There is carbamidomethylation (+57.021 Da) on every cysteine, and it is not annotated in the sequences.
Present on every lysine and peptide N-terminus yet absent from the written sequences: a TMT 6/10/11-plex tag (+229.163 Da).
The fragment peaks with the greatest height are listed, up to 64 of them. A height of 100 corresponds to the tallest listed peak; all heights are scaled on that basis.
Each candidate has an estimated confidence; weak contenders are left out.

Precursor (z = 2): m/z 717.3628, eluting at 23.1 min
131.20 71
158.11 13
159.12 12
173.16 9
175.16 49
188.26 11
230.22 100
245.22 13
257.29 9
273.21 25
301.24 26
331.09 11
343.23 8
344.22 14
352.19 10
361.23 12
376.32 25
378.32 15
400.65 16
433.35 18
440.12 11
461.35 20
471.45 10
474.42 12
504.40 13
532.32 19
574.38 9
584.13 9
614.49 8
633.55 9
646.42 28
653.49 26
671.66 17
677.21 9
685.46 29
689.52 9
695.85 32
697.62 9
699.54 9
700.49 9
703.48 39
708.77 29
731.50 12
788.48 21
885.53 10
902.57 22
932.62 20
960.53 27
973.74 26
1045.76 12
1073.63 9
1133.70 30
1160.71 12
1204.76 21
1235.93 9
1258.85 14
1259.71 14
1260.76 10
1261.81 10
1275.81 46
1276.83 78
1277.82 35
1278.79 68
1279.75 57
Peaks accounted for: y1 (175.16), y3 (361.23), y4 (474.42), y6 (731.50), y7 (788.48), y8 (902.57), y10 (1133.70), b1 (301.24), b2 (461.35), b3 (532.32), b4 (646.42), b5 (703.48), b7 (960.53), b8 (1073.63), b9 (1160.71), b10 (1259.71), y2-NH3 (257.29), y8-NH3 (885.53), b5-H2O (685.46), a2 (433.35), a3 (504.40), b10 isotope (1260.76)
First choice: ACANGPCLSVR 99%
Elemental formula: C55[13C]4H101N18[15N]O18S2 | Calculated mass: 1432.7118 Da | Mass error: -0.5 ppm | Cleavages seen: 9 of 10 | Stretches of unproven order: P6-C7

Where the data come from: The sample under study is from Homo sapiens. The peptides come from proteins digested with trypsin. Fragment spectra were generated by HCD and measured on Orbitrap Fusion. Expect fragment mass errors of up to 0.5 m/z.